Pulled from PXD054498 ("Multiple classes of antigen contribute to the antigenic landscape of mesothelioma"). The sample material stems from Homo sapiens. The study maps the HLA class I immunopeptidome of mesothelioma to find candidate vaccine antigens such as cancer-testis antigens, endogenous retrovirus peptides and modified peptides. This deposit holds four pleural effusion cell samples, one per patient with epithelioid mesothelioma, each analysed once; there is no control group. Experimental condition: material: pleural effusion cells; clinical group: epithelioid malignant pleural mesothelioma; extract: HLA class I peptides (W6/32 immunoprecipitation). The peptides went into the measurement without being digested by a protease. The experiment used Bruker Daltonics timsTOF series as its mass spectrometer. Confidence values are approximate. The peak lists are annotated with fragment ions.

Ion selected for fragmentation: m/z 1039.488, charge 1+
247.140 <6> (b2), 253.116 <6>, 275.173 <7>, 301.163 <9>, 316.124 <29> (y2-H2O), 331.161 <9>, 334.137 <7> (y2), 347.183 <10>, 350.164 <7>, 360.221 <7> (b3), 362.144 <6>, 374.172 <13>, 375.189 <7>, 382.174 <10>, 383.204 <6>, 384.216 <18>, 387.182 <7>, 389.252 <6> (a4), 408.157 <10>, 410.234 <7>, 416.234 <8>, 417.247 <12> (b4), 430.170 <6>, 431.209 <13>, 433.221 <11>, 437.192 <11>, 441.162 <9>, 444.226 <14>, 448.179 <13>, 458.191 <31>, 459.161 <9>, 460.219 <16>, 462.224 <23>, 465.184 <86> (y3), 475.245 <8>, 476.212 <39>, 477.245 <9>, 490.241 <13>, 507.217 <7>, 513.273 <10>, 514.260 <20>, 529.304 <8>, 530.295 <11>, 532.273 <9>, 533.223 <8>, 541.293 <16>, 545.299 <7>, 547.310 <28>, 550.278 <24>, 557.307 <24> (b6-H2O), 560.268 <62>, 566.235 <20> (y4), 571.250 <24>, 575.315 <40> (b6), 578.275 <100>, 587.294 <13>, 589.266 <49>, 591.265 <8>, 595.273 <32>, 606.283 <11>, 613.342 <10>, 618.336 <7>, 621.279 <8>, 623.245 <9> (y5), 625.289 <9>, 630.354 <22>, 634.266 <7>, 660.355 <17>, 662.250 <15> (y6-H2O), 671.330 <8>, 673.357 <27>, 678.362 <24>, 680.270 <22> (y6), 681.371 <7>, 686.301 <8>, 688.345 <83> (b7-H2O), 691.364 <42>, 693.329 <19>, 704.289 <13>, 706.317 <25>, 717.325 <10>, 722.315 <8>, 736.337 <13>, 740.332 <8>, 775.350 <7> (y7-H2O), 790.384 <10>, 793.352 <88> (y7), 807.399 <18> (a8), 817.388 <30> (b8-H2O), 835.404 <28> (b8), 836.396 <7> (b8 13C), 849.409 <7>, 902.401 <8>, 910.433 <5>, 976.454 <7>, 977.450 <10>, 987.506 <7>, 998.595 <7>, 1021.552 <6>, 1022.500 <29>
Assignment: FVLGGTMEW [near certain, 99%]
Theoretical neutral mass: 1038.4845 Da
Explained intensity: 31%
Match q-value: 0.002
From protein: Ubiquinol-cytochrome c reductase complex assembly factor 5 (UQCC5, Q8WVI0)
Organism: Homo sapiens